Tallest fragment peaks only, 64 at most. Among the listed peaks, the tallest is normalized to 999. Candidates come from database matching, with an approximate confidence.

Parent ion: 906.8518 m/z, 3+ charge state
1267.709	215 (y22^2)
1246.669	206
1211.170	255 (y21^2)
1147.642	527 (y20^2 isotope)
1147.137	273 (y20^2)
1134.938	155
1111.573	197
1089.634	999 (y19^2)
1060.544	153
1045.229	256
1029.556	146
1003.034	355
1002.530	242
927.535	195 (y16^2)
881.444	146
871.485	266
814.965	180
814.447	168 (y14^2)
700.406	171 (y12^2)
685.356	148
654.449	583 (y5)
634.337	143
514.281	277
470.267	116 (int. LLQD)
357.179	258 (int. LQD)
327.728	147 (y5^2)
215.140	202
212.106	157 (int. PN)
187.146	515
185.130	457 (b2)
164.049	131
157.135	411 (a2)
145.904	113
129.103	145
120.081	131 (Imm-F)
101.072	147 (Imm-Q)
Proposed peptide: ALLQDPNILLLDEPFSGLDPLIRR
Match confidence: 0.90
Modifications: none | Formula: C124H204N32O36 | Calculated mass: 2717.5116 Da | Error: +8.1 ppm | Explained intensity: 57% | Bond coverage: 8 of 23 | From protein: Quaternary amine transport ATP-binding protein (DEACI_1613, A0A8S0X7M8) | Residues: 148-171 | Taxon: Acididesulfobacillus acetoxydans

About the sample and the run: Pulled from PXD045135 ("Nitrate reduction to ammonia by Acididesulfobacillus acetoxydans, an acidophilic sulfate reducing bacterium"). The sample derives from Acididesulfobacillus acetoxydans. Sample details: strain: DSM 29876; material: cells; medium: anoxic basal medium with glycerol and yeast extract; time: mid-exponential phase; treatment: nitrate as electron acceptor (20 mM nitrate). Proteins were cut into peptides with trypsin. Instrument = Orbitrap Exploris 480; fragmentation = HCD.